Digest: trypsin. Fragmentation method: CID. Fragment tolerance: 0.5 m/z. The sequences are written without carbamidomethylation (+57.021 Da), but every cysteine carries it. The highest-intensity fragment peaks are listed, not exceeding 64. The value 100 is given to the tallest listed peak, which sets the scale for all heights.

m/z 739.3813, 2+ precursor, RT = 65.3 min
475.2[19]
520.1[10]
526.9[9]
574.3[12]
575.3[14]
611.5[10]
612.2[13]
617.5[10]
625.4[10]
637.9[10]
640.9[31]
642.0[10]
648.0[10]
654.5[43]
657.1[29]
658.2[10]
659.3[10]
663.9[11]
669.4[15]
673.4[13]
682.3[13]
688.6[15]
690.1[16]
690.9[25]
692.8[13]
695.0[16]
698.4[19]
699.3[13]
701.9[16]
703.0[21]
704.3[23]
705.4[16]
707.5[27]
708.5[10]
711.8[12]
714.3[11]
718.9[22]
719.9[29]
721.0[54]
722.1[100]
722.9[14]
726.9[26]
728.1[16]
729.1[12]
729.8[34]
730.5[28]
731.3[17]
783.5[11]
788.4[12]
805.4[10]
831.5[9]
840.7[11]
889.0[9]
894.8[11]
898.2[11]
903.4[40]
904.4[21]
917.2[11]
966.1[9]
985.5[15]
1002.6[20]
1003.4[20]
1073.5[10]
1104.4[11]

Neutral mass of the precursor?
Neutral mass = 2 × (m/z − 1.00728) = 1476.748 Da.

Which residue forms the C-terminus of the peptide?
That is lysine (K).

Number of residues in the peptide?
It contains 14 residues.

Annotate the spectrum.
475.2 y4, 574.3 y5, 575.3 b6, 654.5 y12^2+, 673.4 y6, 730.5 precursor-H2O^2+, 788.4 y7, 903.4 y8, 985.5 y9-NH3 or b10-H2O, 1002.6 y9, 1073.5 y10, 1104.4 b11

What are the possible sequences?
  GISM[+15.9949]AVDDVVTNLK (99%)